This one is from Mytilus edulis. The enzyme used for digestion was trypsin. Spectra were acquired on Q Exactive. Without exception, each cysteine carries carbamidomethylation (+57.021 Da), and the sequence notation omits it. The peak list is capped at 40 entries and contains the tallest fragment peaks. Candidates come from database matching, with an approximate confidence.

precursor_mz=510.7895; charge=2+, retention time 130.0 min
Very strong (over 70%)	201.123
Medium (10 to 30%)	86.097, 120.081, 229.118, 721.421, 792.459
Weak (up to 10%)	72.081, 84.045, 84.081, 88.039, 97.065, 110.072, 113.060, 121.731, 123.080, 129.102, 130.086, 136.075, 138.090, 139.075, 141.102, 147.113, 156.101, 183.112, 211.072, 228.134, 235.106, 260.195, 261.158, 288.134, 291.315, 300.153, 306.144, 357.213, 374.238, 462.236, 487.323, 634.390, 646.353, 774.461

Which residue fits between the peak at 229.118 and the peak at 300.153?
The match is alanine (A): gap 71.035, residue mass 71.037.

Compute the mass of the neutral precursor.
Using (m/z − 1.00728) × 2, the mass is 1019.564 Da.

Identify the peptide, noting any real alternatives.
DLASFLNLK
Certainty: 0.99

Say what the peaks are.
147.11 y1, 260.20 y2, 374.24 y3, 487.32 y4, 634.39 y5, 721.42 y6, 792.46 y7, 229.12 b2, 300.15 b3, 129.10 y1-H2O, 130.09 y1-NH3, 357.21 y3-NH3, 88.04 a1, 201.12 a2, 228.13 internal LN, 235.11 internal SF, 261.16 internal FL, 288.13 internal ASF-H2O, 306.14 internal ASF, 462.24 internal SFLN, 84.08 Imm-K-NH3, 86.10 Imm-L/I, 120.08 Imm-F

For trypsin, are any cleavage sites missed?
No missed sites.

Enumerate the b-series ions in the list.
b2 and b3.